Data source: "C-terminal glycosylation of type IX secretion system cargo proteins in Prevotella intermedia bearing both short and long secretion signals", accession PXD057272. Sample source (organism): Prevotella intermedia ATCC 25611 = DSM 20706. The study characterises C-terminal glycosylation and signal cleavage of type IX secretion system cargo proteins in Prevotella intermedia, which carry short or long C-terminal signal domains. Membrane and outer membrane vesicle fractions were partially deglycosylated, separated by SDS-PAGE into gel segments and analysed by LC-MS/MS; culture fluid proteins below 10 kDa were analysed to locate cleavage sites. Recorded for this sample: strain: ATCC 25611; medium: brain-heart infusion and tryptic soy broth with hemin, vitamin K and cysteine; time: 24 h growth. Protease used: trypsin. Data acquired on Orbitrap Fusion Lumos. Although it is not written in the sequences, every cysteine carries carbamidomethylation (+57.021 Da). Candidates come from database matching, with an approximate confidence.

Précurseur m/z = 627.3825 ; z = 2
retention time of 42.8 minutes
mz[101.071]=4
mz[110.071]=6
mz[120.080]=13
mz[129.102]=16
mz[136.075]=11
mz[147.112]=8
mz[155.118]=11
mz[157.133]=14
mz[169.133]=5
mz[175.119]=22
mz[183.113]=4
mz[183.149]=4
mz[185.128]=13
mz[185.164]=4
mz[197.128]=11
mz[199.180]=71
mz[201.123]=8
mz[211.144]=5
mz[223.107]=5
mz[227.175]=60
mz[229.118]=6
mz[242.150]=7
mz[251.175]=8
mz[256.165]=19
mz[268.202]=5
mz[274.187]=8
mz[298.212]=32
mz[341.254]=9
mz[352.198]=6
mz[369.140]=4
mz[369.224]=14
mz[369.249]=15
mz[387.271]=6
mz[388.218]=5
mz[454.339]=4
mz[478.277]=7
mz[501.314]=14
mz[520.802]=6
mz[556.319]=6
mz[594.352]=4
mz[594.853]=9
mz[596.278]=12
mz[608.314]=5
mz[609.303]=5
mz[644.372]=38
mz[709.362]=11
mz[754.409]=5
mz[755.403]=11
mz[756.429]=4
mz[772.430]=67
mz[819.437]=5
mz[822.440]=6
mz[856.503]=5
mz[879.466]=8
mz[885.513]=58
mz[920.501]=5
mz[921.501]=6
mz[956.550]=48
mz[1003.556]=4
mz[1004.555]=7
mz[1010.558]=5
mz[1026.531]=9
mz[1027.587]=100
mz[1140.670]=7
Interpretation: LLAALQE[+14.0157]NIVR (90%)
Elemental formula: C56H100N16O16
Error: +0.1 ppm
Bonds covered: 10 of 10
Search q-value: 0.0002
Residues whose order the peaks leave open: none
Ion assignments:
mz[101.071]=4 imm Q
mz[110.071]=6 unknown
mz[120.080]=13 unknown
mz[129.102]=16 unknown
mz[136.075]=11 unknown
mz[147.112]=8 unknown
mz[155.118]=11 unknown
mz[157.133]=14 internal-LA-CO
mz[169.133]=5 unknown
mz[175.119]=22 y1
mz[183.113]=4 unknown
mz[183.149]=4 unknown
mz[185.128]=13 internal-LA
mz[185.164]=4 unknown
mz[197.128]=11 unknown
mz[199.180]=71 a2
mz[201.123]=8 unknown
mz[211.144]=5 unknown
mz[223.107]=5 unknown
mz[227.175]=60 b2
mz[229.118]=6 unknown
mz[242.150]=7 internal-LQ
mz[251.175]=8 unknown
mz[256.165]=19 internal-LAA
mz[268.202]=5 unknown
mz[274.187]=8 y2
mz[298.212]=32 b3
mz[341.254]=9 a4
mz[352.198]=6 unknown
mz[369.140]=4 unknown
mz[369.224]=14 unknown
mz[369.249]=15 b4
mz[387.271]=6 y3
mz[388.218]=5 unknown
mz[454.339]=4 unknown
mz[478.277]=7 unknown
mz[501.314]=14 y4
mz[520.802]=6 unknown
mz[556.319]=6 unknown
mz[594.352]=4 unknown
mz[594.853]=9 unknown
mz[596.278]=12 unknown
mz[608.314]=5 unknown
mz[609.303]=5 unknown
mz[644.372]=38 y5
mz[709.362]=11 unknown
mz[754.409]=5 unknown
mz[755.403]=11 y6-NH3
mz[756.429]=4 unknown
mz[772.430]=67 y6
mz[819.437]=5 unknown
mz[822.440]=6 unknown
mz[856.503]=5 unknown
mz[879.466]=8 unknown
mz[885.513]=58 y7
mz[920.501]=5 unknown
mz[921.501]=6 unknown
mz[956.550]=48 y8
mz[1003.556]=4 unknown
mz[1004.555]=7 unknown
mz[1010.558]=5 y9-NH3
mz[1026.531]=9 unknown
mz[1027.587]=100 y9
mz[1140.670]=7 y10